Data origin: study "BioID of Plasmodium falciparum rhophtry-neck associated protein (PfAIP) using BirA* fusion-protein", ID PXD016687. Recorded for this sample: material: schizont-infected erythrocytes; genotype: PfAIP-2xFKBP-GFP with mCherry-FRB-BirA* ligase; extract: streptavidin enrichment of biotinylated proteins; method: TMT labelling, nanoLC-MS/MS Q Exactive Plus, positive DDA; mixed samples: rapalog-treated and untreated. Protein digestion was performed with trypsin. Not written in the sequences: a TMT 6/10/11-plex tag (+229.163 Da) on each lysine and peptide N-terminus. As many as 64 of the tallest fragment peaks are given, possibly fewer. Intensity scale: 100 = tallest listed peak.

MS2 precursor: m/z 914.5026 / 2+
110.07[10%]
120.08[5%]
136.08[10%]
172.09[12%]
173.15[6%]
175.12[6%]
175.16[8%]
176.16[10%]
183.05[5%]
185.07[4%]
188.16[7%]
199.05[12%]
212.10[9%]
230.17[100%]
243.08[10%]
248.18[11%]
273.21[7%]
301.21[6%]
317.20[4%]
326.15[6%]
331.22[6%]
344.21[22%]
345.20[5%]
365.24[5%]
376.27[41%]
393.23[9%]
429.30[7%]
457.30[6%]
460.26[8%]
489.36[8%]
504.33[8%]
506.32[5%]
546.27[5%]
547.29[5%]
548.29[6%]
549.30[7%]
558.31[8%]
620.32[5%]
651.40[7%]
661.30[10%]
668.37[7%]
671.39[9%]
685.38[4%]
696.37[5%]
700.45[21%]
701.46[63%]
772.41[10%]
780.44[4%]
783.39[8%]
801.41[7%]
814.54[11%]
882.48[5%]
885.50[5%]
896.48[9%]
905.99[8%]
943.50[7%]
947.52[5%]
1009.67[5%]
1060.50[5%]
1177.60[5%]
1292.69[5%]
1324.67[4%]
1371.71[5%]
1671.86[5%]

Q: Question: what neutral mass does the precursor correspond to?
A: Multiplying (m/z − 1.00728) by 2 gives a neutral mass of 1826.991 Da.

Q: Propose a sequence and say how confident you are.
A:
1) NINNSIYEFQK: confident, 99%

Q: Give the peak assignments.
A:
  376.27 y_1
  504.33 y_2
  651.40 y_3
  780.44 y_4
  943.50 y_5
  1371.71 y_9
  344.21 b_1
  457.30 b_2
  685.38 b_4
  772.41 b_5
  885.50 b_6
  1177.60 b_8
  1324.67 b_9
  429.30 a_2
  905.99 precursor-NH3²⁺
  120.08 immonium F
  136.08 immonium Y
  230.17 intact tag

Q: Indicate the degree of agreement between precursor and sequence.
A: Theory gives m/z 914.5039; the error is then -1.4 ppm.